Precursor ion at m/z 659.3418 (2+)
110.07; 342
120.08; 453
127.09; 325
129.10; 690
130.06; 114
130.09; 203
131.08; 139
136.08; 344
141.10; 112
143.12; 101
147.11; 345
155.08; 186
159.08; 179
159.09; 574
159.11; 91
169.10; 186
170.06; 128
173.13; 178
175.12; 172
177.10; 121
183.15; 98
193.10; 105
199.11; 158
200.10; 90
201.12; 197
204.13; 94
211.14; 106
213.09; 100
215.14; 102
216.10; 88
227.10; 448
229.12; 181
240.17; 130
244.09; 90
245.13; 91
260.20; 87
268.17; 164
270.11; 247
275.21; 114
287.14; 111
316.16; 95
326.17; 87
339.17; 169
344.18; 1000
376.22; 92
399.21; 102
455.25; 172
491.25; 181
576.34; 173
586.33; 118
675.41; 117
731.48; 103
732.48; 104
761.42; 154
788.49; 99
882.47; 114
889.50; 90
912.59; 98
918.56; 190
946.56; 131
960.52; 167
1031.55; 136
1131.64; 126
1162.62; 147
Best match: SAQAAQWESVLK
How sure: very strong, 99%
PTMs: none | Precursor error: -2.6 ppm | Matched intensity: 26% | Bond coverage: 6 of 11 | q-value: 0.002 | Species: Saccharomyces cerevisiae | Precursor neutral mass: 1316.669 Da | Peptide ends: one end was not made by the enzyme | Residues the ladder does not order: S1-A2, A5-Q6, W7-V10
Peaks accounted for:
y1-H2O	129.10
immonium W	159.09
y1	147.11
b3-NH3	270.11
y1-NH3	130.09
b2	159.08
y8	960.52
y6	761.42
a2	131.08
y9	1031.55
b3	287.14
y2	260.20

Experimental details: Organism of origin: Saccharomyces cerevisiae. Sample details: material: affinity-purified protein complexes from cell lysate; medium: YPD rich medium; time: grown to OD600 1.0; extract: anti-FLAG or IgG bead affinity purification, on-bead trypsin digest. Peptides were generated by digestion with trypsin. Fragmentation was carried out by HCD, with Q Exactive HF as the instrument.